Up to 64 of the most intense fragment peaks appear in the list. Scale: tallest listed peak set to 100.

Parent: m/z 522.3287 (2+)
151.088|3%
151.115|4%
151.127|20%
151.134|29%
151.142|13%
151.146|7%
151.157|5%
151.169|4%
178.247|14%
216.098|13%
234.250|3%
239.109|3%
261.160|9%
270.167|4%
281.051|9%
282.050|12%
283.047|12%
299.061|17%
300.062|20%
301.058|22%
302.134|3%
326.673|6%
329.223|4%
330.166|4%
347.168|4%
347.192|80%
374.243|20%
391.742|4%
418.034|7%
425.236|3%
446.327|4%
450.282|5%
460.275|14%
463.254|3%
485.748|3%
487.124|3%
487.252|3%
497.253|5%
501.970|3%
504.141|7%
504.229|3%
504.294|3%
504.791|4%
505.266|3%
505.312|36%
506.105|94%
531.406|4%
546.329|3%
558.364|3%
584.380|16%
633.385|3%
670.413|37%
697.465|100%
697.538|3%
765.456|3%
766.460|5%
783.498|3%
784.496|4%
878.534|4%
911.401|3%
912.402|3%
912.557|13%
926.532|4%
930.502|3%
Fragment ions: y3 (347.19) | y4 (460.28) | y6 (670.41) | y7 (783.50) | b2 (261.16) | b3 (374.24) | b5 (584.38) | b6 (697.47) | b7 (784.50) | b8 (912.56) | y3-NH3 (330.17) | int. SQ (216.10)
Leading candidate: FLLPILSQI
Certainty: very strong
Other candidates: nothing close
Mods: none
Monoisotopic mass: 1042.6427 Da
Bonds covered: 6 of 8
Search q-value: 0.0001
Order not fixed by the main ion series: F1-L2, P4-I5

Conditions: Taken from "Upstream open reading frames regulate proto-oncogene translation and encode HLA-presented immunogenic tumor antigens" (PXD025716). The sample comes from Homo sapiens. Immunopeptidome study searching for HLA class I ligands derived from upstream open reading frames (uORFs) in malignant and benign tissues to find tumor-associated antigens. This deposit holds only benign CD34-enriched hematopoietic progenitor cells from five donors, each measured in 3 to 5 technical replicate injections. Sample details: material: CD34-enriched hematopoietic progenitor cells from mobilized blood; clinical group: benign (no hematological malignancy); extract: HLA class I peptides (W6/32 immunoaffinity); method: nano-LC-MS/MS, Orbitrap Fusion Lumos, CID, positive. The peptides went into the measurement without being digested by a protease. Fragmentation type: CID.